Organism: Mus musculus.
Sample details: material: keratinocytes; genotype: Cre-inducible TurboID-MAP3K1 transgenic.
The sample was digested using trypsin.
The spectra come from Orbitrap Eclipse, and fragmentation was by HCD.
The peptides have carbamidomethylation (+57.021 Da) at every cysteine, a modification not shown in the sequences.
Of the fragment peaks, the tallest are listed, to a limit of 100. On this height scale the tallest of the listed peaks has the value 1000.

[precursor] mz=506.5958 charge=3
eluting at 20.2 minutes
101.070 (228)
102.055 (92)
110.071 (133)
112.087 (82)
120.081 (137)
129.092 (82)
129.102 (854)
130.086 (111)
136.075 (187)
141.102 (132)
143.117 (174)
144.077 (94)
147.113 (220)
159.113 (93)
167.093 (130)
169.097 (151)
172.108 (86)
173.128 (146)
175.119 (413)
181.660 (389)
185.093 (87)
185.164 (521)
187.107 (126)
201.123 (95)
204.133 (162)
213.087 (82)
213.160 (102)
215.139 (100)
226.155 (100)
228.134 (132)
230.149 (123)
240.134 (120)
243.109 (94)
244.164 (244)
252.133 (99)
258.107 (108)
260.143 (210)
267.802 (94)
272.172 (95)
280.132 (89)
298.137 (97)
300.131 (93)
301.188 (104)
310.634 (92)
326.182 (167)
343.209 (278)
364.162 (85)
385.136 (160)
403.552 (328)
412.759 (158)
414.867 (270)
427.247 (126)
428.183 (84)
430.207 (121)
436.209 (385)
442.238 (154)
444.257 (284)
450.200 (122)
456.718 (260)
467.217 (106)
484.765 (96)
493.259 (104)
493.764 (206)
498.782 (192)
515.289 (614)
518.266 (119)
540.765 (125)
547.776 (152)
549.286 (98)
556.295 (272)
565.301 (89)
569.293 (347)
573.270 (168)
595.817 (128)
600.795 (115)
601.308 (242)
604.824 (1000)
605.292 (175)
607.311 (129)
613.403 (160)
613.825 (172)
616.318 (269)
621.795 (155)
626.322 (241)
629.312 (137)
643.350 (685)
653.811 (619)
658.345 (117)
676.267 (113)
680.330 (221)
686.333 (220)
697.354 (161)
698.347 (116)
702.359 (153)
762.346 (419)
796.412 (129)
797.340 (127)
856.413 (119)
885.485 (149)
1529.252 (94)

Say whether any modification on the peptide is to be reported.
Yes, the peptide carries oxidation on M3.

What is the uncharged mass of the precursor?
1516.766 Da. Working: subtract the proton mass 1.00728 from the m/z, then multiply by 3.

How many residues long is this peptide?
14 residues long.

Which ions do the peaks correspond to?
101.070 -> imm. Q; 112.087 -> imm. R-17; 172.108 -> y3^2; 175.119 -> y1; 230.149 -> b2; 310.634 -> b5^2; 326.182 -> y3-17; 343.209 -> y3; 444.257 -> y4; 515.289 -> y5; 626.322 -> y6-17; 643.350 -> y6; 698.347 -> b7-64; 762.346 -> b7

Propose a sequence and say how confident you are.
- TKM[Oxidation]QDAAIQATPAR	99%

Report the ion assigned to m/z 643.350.
You are looking at y6 at m/z 643.350, which corresponds to the last 6 residues (QATPAR), charge 1+.

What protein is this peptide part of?
Cordon-bleu protein-like 1 (Cobll1, Q3UMF0), residues 681 to 694.